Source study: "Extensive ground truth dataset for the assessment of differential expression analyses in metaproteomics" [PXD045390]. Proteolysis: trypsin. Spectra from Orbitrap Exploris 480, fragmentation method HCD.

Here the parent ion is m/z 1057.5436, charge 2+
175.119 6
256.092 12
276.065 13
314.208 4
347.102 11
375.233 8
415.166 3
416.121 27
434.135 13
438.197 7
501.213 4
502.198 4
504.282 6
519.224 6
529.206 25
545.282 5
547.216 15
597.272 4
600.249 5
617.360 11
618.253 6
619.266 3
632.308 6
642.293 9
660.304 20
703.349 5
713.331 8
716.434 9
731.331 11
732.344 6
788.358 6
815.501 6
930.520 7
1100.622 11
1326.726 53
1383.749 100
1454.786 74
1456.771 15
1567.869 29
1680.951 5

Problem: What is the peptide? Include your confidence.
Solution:
1. DC[+57.0215]ASLLAGPEGLDVVLETVR: very strong, 99%

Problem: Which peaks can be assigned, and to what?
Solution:
* 175.119 = y1
* 276.065 = b2
* 314.208 = int SLL
* 347.102 = b3
* 375.233 = y3
* 416.121 = b4-18
* 434.135 = b4
* 504.282 = y4
* 519.224 = a5
* 529.206 = b5-18
* 547.216 = b5
* 617.360 = y5
* 632.308 = a6
* 642.293 = b6-18
* 660.304 = b6
* 703.349 = a7
* 713.331 = b7-18
* 716.434 = y6
* 731.331 = b7
* 788.358 = b8
* 815.501 = y7
* 930.520 = y8
* 1100.622 = y10
* 1326.726 = y12
* 1383.749 = y13
* 1454.786 = y14
* 1567.869 = y15
* 1680.951 = y16

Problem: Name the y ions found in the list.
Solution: y1, y3, y4, y5, y6, y7, y8, y10, y12, y13, y14, y15 and y16.

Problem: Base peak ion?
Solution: The peak at m/z 1383.749 is the ion y13, which here means the last 13 residues (GPEGLDVVLETVR), charge 1+.

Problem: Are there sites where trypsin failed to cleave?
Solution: No.